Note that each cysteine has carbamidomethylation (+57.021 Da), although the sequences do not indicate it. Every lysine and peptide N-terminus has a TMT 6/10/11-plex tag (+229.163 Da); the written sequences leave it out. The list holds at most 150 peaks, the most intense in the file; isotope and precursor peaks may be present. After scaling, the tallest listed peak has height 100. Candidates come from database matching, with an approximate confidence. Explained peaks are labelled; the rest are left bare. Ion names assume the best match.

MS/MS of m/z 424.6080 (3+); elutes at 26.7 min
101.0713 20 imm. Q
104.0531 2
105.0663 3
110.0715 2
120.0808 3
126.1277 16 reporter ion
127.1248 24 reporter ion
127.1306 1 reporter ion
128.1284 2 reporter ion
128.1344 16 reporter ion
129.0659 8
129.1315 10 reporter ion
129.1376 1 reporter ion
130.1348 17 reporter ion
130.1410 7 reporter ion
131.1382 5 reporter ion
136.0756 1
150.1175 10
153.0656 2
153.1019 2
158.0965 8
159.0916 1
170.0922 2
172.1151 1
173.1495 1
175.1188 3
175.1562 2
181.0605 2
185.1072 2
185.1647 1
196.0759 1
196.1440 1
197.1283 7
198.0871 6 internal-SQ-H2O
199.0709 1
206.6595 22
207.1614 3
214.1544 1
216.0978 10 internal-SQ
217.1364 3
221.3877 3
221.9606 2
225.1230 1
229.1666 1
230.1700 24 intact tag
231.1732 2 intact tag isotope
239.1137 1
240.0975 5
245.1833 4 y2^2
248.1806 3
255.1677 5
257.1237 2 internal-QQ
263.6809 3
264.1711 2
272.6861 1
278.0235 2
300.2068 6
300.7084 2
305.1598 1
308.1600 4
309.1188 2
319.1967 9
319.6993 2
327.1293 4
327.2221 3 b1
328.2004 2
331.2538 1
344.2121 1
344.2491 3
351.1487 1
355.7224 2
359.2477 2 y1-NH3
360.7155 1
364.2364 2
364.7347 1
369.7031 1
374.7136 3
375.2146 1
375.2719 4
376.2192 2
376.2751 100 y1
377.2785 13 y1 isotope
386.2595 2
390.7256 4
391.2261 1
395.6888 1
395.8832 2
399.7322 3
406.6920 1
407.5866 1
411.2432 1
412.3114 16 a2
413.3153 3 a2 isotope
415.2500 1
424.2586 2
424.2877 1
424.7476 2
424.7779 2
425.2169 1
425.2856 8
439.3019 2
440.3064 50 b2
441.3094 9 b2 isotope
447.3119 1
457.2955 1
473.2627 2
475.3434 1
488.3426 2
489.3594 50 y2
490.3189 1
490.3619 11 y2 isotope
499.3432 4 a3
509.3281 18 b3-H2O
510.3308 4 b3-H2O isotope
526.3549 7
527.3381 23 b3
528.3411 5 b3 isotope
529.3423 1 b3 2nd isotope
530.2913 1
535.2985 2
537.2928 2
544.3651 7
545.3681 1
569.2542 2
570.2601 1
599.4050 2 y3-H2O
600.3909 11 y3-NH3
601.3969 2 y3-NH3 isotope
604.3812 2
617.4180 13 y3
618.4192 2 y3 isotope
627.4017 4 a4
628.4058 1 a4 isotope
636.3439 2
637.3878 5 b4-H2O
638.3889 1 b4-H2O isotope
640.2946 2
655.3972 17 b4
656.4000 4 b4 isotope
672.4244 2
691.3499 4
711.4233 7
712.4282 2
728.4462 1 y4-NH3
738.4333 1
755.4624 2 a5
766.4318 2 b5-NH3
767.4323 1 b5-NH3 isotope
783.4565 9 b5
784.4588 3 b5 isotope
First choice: PISQQLK, probability 99%
PTMs: only the fixed ones
Elemental formula: C52[13C]8H104N12[15N]2O15
Mass error: +0.6 ppm
Share of listed intensity explained: 67%
Bond coverage: 6 of 6
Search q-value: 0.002
Organism: Oceanidesulfovibrio marinus
Order not shown by the fragments: none

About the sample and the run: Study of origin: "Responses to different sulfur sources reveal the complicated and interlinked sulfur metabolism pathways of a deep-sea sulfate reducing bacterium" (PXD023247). The biological material was derived from Oceanidesulfovibrio marinus. The sample: run type: fraction series; strain: CS1; material: cells. Peptides were produced with trypsin as the protease. MS2 spectra: HCD, acquired on Q Exactive Plus.